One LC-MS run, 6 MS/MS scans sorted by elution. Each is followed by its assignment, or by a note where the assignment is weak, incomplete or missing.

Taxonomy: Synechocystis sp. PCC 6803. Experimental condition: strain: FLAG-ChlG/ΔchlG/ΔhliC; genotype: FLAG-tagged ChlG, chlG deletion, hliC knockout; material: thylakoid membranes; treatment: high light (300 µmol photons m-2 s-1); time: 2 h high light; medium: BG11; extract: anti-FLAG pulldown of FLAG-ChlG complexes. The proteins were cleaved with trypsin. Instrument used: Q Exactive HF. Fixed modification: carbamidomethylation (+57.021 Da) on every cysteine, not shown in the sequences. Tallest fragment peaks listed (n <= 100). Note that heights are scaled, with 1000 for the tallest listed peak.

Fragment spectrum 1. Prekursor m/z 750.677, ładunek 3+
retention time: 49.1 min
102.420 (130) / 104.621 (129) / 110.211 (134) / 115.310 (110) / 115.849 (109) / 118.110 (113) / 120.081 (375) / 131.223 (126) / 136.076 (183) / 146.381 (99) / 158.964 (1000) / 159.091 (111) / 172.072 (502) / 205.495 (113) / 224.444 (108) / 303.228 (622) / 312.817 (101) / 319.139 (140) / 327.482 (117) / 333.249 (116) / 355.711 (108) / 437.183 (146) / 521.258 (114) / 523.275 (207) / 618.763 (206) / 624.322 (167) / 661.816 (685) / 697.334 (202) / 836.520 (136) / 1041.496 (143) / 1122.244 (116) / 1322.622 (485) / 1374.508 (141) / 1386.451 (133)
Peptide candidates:
1. GNFYSTWAPGQTEWTPHNR isolated at M+1 - 0.90
Chemical formula: C102H137N29O30
Explained intensity: 41%
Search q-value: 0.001
Protein's organism: Synechocystis sp.
Residues whose order the peaks leave open: G1-N2, Y4-W7, P9-W14, P16-R19
Annotation:
m/z 120.081: imm(F)
m/z 136.076: imm(Y)
m/z 159.091: imm(W)
m/z 172.072: b(2)
m/z 319.139: b(3)
m/z 523.275: y(4)
m/z 624.322: y(5)
m/z 661.816: y(11)^2
m/z 697.334: y(12)^2
m/z 1322.622: y(11)

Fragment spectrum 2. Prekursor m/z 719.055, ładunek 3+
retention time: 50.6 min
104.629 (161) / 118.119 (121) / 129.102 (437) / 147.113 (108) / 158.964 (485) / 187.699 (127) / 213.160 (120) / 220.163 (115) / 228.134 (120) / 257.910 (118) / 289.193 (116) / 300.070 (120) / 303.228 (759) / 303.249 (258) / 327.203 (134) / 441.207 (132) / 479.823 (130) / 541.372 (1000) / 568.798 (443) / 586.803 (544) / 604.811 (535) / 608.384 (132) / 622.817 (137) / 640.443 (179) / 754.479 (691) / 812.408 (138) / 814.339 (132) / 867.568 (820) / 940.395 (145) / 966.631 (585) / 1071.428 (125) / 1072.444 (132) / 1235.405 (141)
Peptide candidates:
1. ESKNPEM(+15.99)QEVVINVPLAIK isolated at M+1 - 0.90
Chemical formula: C94H160N24O31S
Explained intensity: 50%
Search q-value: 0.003
Protein's organism: Synechocystis sp.
Residues whose order the peaks leave open: E1-V10, P15-I18
Annotation:
m/z 129.102: y(1)-H2O
m/z 147.113: y(1)
m/z 213.160: int VI
m/z 228.134: int IN
m/z 327.203: int VIN
m/z 441.207: b(4)-H2O
m/z 541.372: y(5)
m/z 640.443: y(6)
m/z 754.479: y(7)
m/z 814.339: b(7)-H2O
m/z 867.568: y(8)
m/z 966.631: y(9)
m/z 1071.428: b(9)-H2O
m/z 1072.444: b(9)-NH3

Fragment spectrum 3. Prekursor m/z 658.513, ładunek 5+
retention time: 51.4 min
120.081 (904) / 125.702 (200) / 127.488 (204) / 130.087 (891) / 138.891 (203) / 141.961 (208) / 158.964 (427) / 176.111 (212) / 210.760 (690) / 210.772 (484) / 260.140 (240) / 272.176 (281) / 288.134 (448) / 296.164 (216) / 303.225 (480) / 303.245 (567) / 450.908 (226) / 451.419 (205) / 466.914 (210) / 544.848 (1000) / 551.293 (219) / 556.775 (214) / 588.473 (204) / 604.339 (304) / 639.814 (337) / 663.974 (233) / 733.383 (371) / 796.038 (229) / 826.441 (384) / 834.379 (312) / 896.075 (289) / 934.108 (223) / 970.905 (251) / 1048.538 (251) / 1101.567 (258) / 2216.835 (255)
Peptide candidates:
1. TTTWIWNLHANAHDFDSQTSDLEDVSRK isolated at M+1 - 0.60
Annotation:
m/z 120.081: imm(F)
m/z 130.087: y(1)-NH3
m/z 604.339: y(5)
m/z 733.383: y(6)
m/z 1048.538: y(9)

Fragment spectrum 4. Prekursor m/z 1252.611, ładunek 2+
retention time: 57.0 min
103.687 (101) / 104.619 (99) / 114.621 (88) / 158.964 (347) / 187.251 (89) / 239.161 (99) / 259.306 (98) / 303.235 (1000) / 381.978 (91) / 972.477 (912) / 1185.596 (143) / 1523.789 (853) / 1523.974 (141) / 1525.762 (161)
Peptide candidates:
1. LVETNM(+15.99)EFPGLANVPSHLEFDK isolated at M+1 - 0.60
Annotation:
m/z 972.477: y(8)
m/z 1185.596: y(10)
m/z 1523.789: y(14)

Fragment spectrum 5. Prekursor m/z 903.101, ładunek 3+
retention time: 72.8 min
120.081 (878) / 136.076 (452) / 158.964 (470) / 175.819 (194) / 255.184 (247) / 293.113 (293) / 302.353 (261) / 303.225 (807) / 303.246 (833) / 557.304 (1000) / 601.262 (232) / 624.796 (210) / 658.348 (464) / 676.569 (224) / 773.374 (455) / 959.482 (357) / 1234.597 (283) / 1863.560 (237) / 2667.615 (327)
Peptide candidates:
1. EYLLGQFASWNYFQSVDTPANQK isolated at M+1 - 0.90
Chemical formula: C125H176N30O38
Explained intensity: 51%
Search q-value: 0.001
Protein's organism: Synechocystis sp.
Residues whose order the peaks leave open: E1-Y2, L3-Y12, F13-Q14, S15-V16, P19-K23
Annotation:
m/z 120.081: imm(F)
m/z 136.076: imm(Y)
m/z 293.113: b(2)
m/z 557.304: y(5)
m/z 658.348: y(6)
m/z 773.374: y(7)
m/z 959.482: y(9)
m/z 1234.597: y(11)

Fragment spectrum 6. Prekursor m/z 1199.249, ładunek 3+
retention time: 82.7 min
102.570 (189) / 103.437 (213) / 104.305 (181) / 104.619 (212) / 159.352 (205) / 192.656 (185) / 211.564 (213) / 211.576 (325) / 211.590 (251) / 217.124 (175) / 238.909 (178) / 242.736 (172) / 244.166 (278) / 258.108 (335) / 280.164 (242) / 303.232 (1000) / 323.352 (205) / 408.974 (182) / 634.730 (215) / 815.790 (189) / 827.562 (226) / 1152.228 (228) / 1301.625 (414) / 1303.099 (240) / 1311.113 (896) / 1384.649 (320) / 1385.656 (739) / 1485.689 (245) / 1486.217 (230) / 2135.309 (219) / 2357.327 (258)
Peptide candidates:
1. GYQGLIDDLLNSDEYLNNFGYDTVPYQRRR isolated at M+1 - 0.35
Annotation:
m/z 244.166: y(3)^2
m/z 1301.625: y(21)-H2O^2